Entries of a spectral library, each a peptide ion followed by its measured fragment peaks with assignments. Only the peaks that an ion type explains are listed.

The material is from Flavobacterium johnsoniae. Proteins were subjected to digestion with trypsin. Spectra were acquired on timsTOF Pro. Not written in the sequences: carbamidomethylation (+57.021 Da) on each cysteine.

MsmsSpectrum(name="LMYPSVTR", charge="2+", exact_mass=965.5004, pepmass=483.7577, moz=np.array([559.318, 722.387, 217.134, 280.162, 853.425, 259.139, 245.135, 375.238]), RelativeIntensity=np.array([100.0, 50.3, 13.9, 12.4, 5.1, 4.0, 3.7, 3.3]), ion=["y5", "y6", "a2", "y5^2", "y7", "y2-17", "b2", "y3"])
Certainty: firm, 98%

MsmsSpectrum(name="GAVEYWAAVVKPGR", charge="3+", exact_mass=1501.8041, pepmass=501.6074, moz=np.array([797.502, 556.355, 573.825, 655.420, 457.289, 983.576, 399.249, 726.461, 492.293, 329.192, 709.437, 479.190, 848.393]), RelativeIntensity=np.array([100.0, 99.5, 48.2, 38.3, 32.1, 26.7, 26.3, 25.5, 24.8, 18.7, 16.5, 15.4, 11.1]), ion=["y8", "y5", "y10^2", "y6", "y4", "y9", "y8^2", "y7", "y9^2", "y3", "y7-17", "int. EYW", "b8"])
Certainty: firm, 99%